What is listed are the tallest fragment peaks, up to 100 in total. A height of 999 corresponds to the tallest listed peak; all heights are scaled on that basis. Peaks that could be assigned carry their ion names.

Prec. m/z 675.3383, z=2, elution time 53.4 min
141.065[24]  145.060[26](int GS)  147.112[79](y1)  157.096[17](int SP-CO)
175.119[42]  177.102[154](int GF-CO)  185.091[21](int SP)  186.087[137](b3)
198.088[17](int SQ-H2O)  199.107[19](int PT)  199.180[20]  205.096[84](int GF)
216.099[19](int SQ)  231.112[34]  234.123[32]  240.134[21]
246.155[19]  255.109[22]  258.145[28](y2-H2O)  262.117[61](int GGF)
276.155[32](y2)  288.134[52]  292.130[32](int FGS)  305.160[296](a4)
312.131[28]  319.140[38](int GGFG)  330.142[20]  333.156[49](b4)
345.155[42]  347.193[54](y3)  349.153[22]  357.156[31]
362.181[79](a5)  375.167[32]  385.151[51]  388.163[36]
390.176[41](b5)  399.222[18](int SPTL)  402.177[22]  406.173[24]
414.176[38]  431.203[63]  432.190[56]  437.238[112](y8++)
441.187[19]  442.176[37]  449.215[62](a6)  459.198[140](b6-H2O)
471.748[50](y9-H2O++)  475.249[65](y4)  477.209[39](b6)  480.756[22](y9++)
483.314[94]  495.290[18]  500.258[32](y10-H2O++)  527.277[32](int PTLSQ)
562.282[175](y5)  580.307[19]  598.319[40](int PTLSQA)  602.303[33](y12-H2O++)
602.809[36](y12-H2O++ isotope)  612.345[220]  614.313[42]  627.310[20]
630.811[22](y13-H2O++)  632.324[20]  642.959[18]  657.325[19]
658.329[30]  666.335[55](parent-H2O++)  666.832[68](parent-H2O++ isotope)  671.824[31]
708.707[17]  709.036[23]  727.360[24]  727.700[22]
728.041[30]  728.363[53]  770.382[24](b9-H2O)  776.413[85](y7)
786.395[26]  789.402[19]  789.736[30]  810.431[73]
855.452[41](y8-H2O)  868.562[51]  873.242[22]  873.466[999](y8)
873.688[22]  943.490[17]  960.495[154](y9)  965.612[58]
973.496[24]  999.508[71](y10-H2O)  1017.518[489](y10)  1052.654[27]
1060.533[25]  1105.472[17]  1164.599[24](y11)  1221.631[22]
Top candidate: AGGFGSPTLSQAEK
Est. probability: 99%
Modifications: none | Chemical formula: C58H92N16O21 | Calculated mass: 1348.6623 Da | Precursor error: -0.2 ppm | Explained intensity: 69% | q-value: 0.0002 | Protein match: Replication protein A 32 kDa subunit (Rpa2, A0A8C2LPI9) | Species: Cricetulus griseus | Measured neutral mass: 1348.662 Da

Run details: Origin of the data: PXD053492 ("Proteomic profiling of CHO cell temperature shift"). The sample was prepared from Cricetulus griseus. Peptides were generated by digestion with trypsin. Measured on Orbitrap Eclipse (HCD).